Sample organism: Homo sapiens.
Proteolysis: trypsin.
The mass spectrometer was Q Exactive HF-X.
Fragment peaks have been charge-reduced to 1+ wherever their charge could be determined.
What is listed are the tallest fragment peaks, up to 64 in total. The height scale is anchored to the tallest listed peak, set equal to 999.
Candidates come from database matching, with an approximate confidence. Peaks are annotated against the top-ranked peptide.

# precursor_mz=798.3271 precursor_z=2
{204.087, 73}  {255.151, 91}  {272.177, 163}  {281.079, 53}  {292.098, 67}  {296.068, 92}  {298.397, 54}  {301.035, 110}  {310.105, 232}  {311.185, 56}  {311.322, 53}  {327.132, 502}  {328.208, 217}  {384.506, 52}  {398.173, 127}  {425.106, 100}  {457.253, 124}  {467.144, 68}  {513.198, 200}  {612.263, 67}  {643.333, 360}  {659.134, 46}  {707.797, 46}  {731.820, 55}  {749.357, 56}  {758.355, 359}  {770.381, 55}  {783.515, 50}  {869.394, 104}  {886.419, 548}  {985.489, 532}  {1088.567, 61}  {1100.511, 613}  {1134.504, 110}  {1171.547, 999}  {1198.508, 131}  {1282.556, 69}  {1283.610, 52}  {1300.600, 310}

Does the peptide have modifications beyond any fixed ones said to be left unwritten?
Yep: phosphorylation on S1 and a heavy SILAC label on R12.

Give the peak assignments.
328.208: y2+; 457.253: y3+; 643.333: y4+; 758.355: y5+; 886.419: y6+; 985.489: y7+; 1100.511: y8+; 1171.547: y9+; 1300.600: y10+; 296.068: b2+; 425.106: b3+; 311.185: y2-NH3+; 869.394: y6-NH3+; 327.132: b3-H3PO4+; 398.173: b4-H3PO4+; 513.198: b5-H3PO4+; 612.263: b6-H3PO4+

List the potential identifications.
S[Phospho]QEADVQDWEFR[Label:13C(6)] 99%

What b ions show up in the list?
b2 and b3.

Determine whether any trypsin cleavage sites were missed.
None present.

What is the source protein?
182 kDa tankyrase-1-binding protein (TNKS1BP1, Q9C0C2), residues 836 to 847.